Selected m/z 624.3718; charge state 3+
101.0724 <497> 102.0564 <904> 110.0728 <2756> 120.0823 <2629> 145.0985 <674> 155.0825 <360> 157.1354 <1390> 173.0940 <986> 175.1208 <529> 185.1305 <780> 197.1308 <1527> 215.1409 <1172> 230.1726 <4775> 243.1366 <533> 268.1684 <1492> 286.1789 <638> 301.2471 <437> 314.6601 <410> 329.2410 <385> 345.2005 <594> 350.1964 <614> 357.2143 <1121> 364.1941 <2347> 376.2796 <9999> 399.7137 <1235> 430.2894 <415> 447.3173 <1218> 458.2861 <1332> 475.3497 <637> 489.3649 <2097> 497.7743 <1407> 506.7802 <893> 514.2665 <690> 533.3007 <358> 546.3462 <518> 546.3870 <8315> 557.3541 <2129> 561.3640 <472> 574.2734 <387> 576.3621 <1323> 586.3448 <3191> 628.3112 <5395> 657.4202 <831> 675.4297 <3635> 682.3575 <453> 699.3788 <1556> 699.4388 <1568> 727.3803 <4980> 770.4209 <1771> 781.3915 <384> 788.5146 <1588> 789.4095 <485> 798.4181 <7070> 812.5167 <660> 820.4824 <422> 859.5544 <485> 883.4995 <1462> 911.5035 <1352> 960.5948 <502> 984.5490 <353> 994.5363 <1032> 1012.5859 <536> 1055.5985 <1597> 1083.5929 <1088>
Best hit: REVENVAITALEGLK(tmt)
How sure: near certain, 99%
Formula: C79[13C]4H144N21[15N]O26
Calculated monoisotopic mass: 1870.0727 Da
Precursor mass error: +11.2 ppm
Share of listed intensity explained: 73%
Cleavages seen: 11 of 14
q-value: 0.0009
Source protein: Creatine kinase S-type, mitochondrial (Ckmt2, Q6P8J7)
Position in protein: 186-200
Labelled peaks:
- y_1, 376.2796
- y_2, 489.3649
- y_3, 546.3870
- y_4, 675.4297
- y_5, 788.5146
- y_6, 859.5544
- y_7, 960.5948
- b_4, 514.2665
- b_5, 628.3112
- b_5^2, 314.6601
- b_6, 727.3803
- b_6^2, 364.1941
- b_7, 798.4181
- b_7^2, 399.7137
- b_8, 911.5035
- b_9^2, 506.7802
- b_10, 1083.5929
- y_4-18, 657.4202
- b_7-17, 781.3915
- b_9-18, 994.5363
- b_9-18^2, 497.7743
- a_7, 770.4209
- a_10, 1055.5985
- int. TA-28, 145.0985
- int. TA-18, 155.0825
- int. AI-28, 157.1354
- int. TA, 173.0940
- int. AI, 185.1305
- int. IT-18, 197.1308
- int. IT, 215.1409
- int. LE, 243.1366
- int. AIT-18, 268.1684
- int. AIT, 286.1789
- int. AITA, 357.2143
- imm(E), 102.0564
- intact tag, 230.1726

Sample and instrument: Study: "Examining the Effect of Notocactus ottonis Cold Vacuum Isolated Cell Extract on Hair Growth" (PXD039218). Sample details: organism: Mus musculus; material: skin; treatment: vehicle (propylene glycol, ethanol, water); time: 1 week; fraction: 4. The peptides result from digestion with trypsin. Mass spectrometer Q Exactive, fragmentation HCD.